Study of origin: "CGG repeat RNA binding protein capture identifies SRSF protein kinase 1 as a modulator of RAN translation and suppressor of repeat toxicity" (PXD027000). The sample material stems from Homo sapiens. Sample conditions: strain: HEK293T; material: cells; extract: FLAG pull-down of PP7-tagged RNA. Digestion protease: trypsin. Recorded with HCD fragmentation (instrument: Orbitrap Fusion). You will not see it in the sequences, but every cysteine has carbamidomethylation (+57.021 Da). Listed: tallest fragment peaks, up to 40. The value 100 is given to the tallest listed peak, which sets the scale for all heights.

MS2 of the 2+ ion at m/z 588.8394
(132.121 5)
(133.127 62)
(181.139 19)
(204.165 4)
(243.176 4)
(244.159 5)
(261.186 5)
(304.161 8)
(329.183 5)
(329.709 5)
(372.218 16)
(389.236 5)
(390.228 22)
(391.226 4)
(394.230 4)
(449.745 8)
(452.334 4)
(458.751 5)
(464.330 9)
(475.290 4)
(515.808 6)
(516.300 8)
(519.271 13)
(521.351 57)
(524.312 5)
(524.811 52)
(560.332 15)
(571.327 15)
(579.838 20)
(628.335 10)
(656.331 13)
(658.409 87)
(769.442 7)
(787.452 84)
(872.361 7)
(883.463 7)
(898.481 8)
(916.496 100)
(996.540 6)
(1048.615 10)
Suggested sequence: GAK[Label:2H(4)]EEHGGLIR[Label:13C(6)]
P(correct): 99%
PTMs: a SILAC label on K3 and a heavy SILAC label on R11
Formula: C43[13C]6H79[2H]4N17O16
Precursor mass error: -1.2 ppm
Intensity explained: 83%
Cleavages seen: 9 of 10
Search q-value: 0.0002
Protein: Splicing factor U2AF 65 kDa subunit (U2AF2, P26368)
Position in protein: 68-78
Taxon: Homo sapiens
Measured neutral mass: 1175.664 Da
Order taken from the database: G8-L9
Interpreted peaks:
181.14	y1
464.33	y4
521.35	y5
658.41	y6
329.71	y6++
787.45	y7
394.23	y7++
916.50	y8
458.75	y8++
1048.62	y9
524.81	y9++
560.33	y10++
261.19	b3
390.23	b4
519.27	b5
656.33	b6
883.46	b9
996.54	b10
769.44	y7-H2O
898.48	y8-H2O
449.75	y8-H2O++
515.81	y9-H2O++
516.30	y9-NH3++
243.18	b3-H2O
244.16	b3-NH3
372.22	b4-H2O
628.34	a6
579.84	parent-H2O++
204.17	AK[Label:2H(4)] internal